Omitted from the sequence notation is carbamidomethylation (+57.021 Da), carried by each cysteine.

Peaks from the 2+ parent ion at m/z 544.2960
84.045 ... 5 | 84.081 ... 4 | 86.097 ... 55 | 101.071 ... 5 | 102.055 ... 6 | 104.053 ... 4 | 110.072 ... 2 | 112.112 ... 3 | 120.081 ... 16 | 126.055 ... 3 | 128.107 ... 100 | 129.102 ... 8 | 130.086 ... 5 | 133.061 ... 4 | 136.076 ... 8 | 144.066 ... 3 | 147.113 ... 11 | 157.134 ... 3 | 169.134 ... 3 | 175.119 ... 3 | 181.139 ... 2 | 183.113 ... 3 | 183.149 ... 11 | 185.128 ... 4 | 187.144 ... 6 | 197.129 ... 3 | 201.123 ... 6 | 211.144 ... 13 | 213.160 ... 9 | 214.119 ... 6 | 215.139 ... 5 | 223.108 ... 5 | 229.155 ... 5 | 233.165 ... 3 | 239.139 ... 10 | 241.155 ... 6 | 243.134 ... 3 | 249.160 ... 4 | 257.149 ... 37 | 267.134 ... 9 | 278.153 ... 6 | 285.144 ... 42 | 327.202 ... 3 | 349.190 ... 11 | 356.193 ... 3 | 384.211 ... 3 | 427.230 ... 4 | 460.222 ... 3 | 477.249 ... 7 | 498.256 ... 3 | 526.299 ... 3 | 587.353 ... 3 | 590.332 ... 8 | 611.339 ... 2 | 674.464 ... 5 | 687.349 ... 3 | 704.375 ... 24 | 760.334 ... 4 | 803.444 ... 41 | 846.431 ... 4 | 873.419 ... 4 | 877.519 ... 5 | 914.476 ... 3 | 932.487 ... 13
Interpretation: [Acetyl]-LEVNLQAMK [99%]
Modifications: acetylation on the N-terminus
Chemical formula: C47H82N12O15S
Monoisotopic mass: 1086.5743 Da
Error: +2.9 ppm
Matched intensity: 72%
Bonds covered: 8 of 8
Organism: Homo sapiens
Fragment annotation: [(84.045, "imm E-H2O"), (84.081, "imm K-NH3"), (86.097, "imm L/I"), (101.071, "imm Q"), (102.055, "imm E"), (104.053, "imm M"), (128.107, "a1"), (129.102, "y1-H2O"), (130.086, "y1-NH3"), (147.113, "y1"), (214.119, "int VN"), (257.149, "a2"), (267.134, "b2-H2O"), (278.153, "y2"), (285.144, "b2"), (327.202, "int VNL"), (349.190, "y3"), (356.193, "int NLQ"), (384.211, "b3"), (427.230, "int NLQA"), (460.222, "y4-NH3"), (477.249, "y4"), (498.256, "b4"), (590.332, "y5"), (611.339, "b5"), (687.349, "y6-NH3"), (704.375, "y6"), (803.444, "y7"), (914.476, "y8-H2O"), (932.487, "y8")]

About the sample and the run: The sample originates from Homo sapiens. Experimental condition: strain: A549; material: cells; treatment: TNF-alpha; extract: FLAG-TNF receptor complex pull-down, in-gel digestion; method: SILAC labelling; fraction: 1. Enzyme used for proteolysis: trypsin. Precursors were fragmented using HCD.